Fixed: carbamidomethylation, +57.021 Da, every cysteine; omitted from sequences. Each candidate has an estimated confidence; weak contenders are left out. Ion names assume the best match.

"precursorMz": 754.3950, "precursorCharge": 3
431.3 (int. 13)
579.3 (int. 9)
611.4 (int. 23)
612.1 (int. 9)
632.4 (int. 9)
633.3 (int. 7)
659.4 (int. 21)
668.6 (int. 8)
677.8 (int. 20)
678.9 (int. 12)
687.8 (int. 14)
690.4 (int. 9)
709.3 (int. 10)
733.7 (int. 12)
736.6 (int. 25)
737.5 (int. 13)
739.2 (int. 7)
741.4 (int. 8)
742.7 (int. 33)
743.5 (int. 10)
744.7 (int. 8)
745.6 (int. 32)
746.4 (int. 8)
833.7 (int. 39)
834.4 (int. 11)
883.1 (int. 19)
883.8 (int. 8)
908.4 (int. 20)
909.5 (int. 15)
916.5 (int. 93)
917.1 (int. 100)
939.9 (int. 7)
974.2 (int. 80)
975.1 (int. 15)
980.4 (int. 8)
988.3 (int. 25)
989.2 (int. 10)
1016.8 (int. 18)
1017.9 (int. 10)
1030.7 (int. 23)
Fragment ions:
579.3 b6-17
612.1 y11(2+)
632.4 y6
659.4 y18(3+)
733.7 y13(2+)
745.6 y7
746.4 y7+i
833.7 y15(2+)
883.1 y16(2+)
908.4 y8 or b17(2+)
939.9 y17(2+)
988.3 y18(2+)
1016.8 y19(2+)
Candidates:
#1 DNGPIVSIDKDQAYLDAVLSK (prob. 99%)
Precursor error: +2.0 ppm; Intensity explained: 28%; Bond coverage: 9 of 20; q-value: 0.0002; Source protein: threonine--tRNA ligase (KP509_13G009700, A0A8T2TF66); Protein positions: 62-82; Species: Ceratopteris richardii

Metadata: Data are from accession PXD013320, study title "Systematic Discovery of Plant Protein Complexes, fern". The origin of the sample is Ceratopteris richardii. Recorded for this sample: run type: fraction series; material: frond extract; extract: native extract, size exclusion chromatography. The enzyme used for digestion was trypsin. Instrument used: Orbitrap Fusion. Fragment masses are of low resolution, good to about 0.5 m/z.